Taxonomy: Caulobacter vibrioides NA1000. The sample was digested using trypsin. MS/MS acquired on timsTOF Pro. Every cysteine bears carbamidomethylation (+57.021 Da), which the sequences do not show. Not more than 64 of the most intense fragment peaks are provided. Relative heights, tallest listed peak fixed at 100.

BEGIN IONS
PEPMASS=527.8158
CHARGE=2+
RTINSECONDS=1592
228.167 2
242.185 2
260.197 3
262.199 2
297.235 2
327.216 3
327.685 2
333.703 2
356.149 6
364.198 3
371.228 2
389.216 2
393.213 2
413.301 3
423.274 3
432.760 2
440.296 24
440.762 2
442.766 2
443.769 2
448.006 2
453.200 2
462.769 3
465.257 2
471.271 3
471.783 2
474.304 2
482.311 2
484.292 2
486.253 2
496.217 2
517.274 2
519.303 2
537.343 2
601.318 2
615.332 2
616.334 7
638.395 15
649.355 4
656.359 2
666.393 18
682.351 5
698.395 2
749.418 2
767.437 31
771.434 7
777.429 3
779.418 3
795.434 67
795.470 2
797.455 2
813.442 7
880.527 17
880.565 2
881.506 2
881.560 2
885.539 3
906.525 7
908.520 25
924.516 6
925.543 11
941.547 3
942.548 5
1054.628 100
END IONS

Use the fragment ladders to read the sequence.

Precursor neutral mass is 1053.617 Da (m/z 527.8158, charge state 2+).

y-ion series, C-terminus onward, starting at 19.018 (water plus a proton):
y2 260.197: +241.179 = tentatively K + L/I, order unknown
y 615.332: +355.135 = a gap, left open
y 771.434: +156.102 = R
y 941.547: +170.113 = tentatively A + V, or G + L/I, order unknown
Spacing between the final y ion and MH+: 113.08 = L/I

b series (read from the N-terminus; start 1.007, a proton):
b 440.296: +439.289 = a gap, left open
b 537.343: +97.047 = P
b 666.393: +129.050 = E
b 795.434: +129.041 = E
b 908.520: +113.086 = L/I
Whole peptide (MH+, less water) minus the last b ion: 128.09 = K

Sequence with mass gaps: L{170.113}RPEELK. L is written for L/I.

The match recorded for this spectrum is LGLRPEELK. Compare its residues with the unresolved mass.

GL accounts for the 170.113 gap (calc. 170.106).
The peptide's calculated mass is 1053.618 Da.

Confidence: confident
Fragment annotation: 1054.628 (precursor) | 795.434 (b7) | 767.437 (a7) | 908.520 (b8) | 440.296 (b4) | 666.393 (b6) | 880.527 (a8) | 638.395 (a6) | 771.434 (y6) | 924.516 (y8-NH3) | 649.355 (b6-NH3) | 260.197 (y2) | 462.769 (y8-NH3 2+) | 471.271 (y8 2+) | 941.547 (y8) | 423.274 (b4-NH3) | 777.429 (b7-H2O) | 327.216 (int(GLR)) | 371.228 (y3-H2O) | 389.216 (b7-H2O 2+) | 333.703 (b6 2+) | 537.343 (b5) | 242.185 (y2-H2O) | 442.766 (y7 2+) | 519.303 (precursor-NH3 2+) | 615.332 (y5)